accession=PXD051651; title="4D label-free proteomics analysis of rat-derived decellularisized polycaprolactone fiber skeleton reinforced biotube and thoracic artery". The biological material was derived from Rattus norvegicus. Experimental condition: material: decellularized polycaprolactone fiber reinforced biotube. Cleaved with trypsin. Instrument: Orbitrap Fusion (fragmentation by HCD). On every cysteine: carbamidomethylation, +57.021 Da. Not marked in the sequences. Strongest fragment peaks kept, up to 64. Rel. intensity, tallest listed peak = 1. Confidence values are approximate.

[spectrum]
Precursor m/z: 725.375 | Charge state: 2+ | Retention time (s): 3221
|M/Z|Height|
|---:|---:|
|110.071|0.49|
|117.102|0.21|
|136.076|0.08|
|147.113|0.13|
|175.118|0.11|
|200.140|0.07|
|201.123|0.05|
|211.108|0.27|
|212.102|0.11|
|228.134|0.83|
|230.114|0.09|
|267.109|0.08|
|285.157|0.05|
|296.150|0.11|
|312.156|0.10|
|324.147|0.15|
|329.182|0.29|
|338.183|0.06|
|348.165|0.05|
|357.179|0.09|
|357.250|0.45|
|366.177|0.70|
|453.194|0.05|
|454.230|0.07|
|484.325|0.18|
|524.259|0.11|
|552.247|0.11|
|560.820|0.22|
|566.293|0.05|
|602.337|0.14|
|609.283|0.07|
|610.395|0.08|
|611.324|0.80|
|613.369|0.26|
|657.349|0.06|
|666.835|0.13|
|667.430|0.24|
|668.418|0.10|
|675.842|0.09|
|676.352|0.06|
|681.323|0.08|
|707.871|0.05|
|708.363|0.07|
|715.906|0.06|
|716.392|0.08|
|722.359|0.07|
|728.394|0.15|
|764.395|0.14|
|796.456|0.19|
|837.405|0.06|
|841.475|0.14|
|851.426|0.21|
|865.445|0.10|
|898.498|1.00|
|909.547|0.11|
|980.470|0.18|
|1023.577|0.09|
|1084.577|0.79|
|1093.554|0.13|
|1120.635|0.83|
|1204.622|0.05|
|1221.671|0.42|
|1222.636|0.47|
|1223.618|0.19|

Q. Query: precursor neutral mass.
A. Multiplying (m/z − 1.00728) by 2 gives a neutral mass of 1448.735 Da.

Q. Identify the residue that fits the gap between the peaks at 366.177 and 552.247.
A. It works out to 186.070, which fits tryptophan (W) (residue mass 186.079).

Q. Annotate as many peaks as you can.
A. y1 at 175.118, y4 at 484.325, y5 at 613.369, y6 at 728.394, y7 at 841.475, y8 at 898.498, y9 at 1084.577, y10++ at 611.324, y11++ at 675.842, b3 at 366.177, b4 at 552.247, b5 at 609.283, b6 at 722.359, y10-NH3 at 1204.622, y11-H2O++ at 666.835, b2-H2O at 211.108, b3-H2O at 348.165, a2 at 201.123, a3 at 338.183, a4 at 524.259, int. EH at 267.109, int. HW-CO at 296.150, int. HW at 324.147, H immonium at 110.071

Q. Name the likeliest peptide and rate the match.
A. VEHWGLDEPVLR (secure)